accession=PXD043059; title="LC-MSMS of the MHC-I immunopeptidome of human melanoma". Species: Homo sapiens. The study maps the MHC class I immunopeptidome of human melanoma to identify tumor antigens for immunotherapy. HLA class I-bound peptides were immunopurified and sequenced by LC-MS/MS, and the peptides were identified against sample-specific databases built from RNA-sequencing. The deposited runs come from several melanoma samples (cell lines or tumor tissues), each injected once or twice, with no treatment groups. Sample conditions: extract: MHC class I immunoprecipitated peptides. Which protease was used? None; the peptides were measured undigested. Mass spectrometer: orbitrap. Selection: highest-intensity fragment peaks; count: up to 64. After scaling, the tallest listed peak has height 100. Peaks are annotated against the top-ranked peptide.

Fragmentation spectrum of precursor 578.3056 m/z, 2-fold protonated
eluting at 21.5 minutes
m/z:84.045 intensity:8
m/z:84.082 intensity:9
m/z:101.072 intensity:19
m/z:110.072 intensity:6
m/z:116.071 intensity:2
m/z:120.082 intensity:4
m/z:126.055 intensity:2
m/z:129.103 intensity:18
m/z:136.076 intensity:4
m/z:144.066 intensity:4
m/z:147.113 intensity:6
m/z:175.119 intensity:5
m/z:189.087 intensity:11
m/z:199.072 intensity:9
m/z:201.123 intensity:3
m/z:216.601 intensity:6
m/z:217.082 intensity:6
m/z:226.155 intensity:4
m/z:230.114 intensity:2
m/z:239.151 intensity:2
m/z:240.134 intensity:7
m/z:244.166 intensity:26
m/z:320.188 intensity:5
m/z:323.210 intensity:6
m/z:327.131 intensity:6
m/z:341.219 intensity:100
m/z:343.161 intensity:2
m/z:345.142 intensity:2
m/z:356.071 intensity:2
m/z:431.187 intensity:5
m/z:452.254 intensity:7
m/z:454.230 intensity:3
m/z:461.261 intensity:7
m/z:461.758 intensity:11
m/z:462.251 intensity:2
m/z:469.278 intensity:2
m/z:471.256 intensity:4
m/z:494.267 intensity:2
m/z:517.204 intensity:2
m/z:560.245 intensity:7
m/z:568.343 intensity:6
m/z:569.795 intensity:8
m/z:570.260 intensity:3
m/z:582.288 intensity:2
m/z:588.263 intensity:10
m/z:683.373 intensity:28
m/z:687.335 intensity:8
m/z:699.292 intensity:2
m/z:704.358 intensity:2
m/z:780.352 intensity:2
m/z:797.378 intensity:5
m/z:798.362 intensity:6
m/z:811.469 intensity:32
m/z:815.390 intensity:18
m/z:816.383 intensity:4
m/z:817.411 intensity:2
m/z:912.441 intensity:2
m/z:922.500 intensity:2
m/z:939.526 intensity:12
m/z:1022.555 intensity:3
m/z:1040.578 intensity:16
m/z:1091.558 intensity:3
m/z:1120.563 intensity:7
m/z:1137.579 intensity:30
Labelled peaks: 147.113 (y1 +K), 244.166 (y2 +P), 341.219 (y3 +P), 469.278 (y4 +Q), 568.343 (y5 +V), 683.373 (y6 +D), 811.469 (y7 +K), 939.526 (y8 +Q), 1040.578 (y9 +T), 217.082 (b2 +DT), 345.142 (b3 +Q), 588.263 (b5 +KD), 687.335 (b6 +V), 815.390 (b7 +Q), 912.441 (b8 +P), 129.103 (y1-H2O), 226.155 (y2-H2O), 323.210 (y3-H2O), 452.254 (y4-NH3), 922.500 (y8-NH3), 461.261 (y8-H2O(2+)), 461.758 (y8-NH3(2+)), 1022.555 (y9-H2O), 199.072 (b2-H2O), 327.131 (b3-H2O), 797.378 (b7-H2O), 798.362 (b7-NH3), 189.087 (a2), 569.795 (p-NH3(2+)), 230.114 (int(TQ)), 343.161 (int(DVQ)), 471.256 (int(QKDV)), 84.045 (Imm-Q-NH3), 84.082 (Imm-K-NH3), 101.072 (Imm-Q)
Match: DTQKDVQPPK, confident
Bonds covered: 9 of 9
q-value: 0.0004
Source protein: DNA-directed RNA polymerases I, II, and III subunit RPABC4 (POLR2K, P53803)
Organism: Homo sapiens
Order taken from the database: none